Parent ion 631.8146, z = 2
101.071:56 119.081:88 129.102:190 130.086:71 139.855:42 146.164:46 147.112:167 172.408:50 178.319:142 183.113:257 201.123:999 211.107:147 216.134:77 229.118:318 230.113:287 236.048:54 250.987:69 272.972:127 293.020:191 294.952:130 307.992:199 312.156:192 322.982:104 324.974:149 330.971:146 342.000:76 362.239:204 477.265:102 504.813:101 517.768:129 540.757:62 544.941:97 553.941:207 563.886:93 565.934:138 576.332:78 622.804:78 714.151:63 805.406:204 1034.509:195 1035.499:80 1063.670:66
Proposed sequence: EVTQNDVDSKK
Posterior probability: 99%
Not ruled out: none
Molecular formula: C51H87N15O22
Explained intensity: 54%
Bonds covered: 6 of 10
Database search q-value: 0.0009
From protein: Uncharacterized protein LOC100158394 isoform X1 (gatad2a.S, A0A8J0U284)
Measured neutral mass: 1261.615 Da
Annotation: 201.123 a2; 229.118 b2; 230.113 int(TQ); 362.239 y3; 805.406 y7; 1034.509 y9; 312.156 b3-H2O; 129.102 y1-H2O; 147.112 y1; 211.107 b2-H2O; 477.265 y4; 622.804 parent-H2O^2; 576.332 y5; 216.134 int(SK); 130.086 y1-NH3; 101.071 imm(Q)

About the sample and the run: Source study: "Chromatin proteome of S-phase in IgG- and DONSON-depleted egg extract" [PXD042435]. The sample analysed here came from Xenopus laevis. Conditions of this sample: material: egg extract replicating chromatin; fraction: band 08. Proteins were subjected to digestion with trypsin. Instrument: Orbitrap Fusion Lumos.